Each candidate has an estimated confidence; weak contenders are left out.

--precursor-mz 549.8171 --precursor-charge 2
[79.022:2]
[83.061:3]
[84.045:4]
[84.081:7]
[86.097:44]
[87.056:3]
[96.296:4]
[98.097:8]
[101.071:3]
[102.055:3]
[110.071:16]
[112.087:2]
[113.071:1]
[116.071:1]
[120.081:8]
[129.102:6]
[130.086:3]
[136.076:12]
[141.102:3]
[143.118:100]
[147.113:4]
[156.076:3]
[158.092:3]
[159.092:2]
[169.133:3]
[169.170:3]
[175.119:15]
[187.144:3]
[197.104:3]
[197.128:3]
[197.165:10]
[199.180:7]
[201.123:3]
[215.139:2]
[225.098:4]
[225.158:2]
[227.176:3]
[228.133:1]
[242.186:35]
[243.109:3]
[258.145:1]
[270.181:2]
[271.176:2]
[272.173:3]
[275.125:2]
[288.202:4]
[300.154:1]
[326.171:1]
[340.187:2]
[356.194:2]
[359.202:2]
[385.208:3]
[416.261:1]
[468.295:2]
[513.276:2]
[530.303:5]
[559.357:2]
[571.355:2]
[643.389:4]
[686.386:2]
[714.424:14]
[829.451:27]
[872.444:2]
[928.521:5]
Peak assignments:
y1: 175.119
y2: 288.202
y3: 416.261
y4: 530.303
y5: 643.389
y6: 714.424
y7: 829.451
y8: 928.521
b2: 270.181
b3: 385.208
y1-NH3: 158.092
y2-NH3: 271.176
y4-NH3: 513.276
a1: 143.118
a2: 242.186
internal IN: 228.133
internal NQ: 243.109
internal DAI: 300.154
internal INQ: 356.194
immonium Q-NH3: 84.045
immonium L/I: 86.097
immonium N: 87.056
immonium Q: 101.071
immonium R-NH3: 112.087
Leading candidate: (cam)-LVDAINQLR
Posterior probability: 0.90
Mods: carbamidomethylation on the N-terminus
Share of listed intensity explained: 65%
Backbone bonds with an ion: 8 of 8
Taxon: Escherichia coli
Order not fixed by the main ion series: none

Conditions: The specimen is from Escherichia coli. Proteins were proteolysed with trypsin. The spectra come from Q Exactive, and fragmentation was by HCD.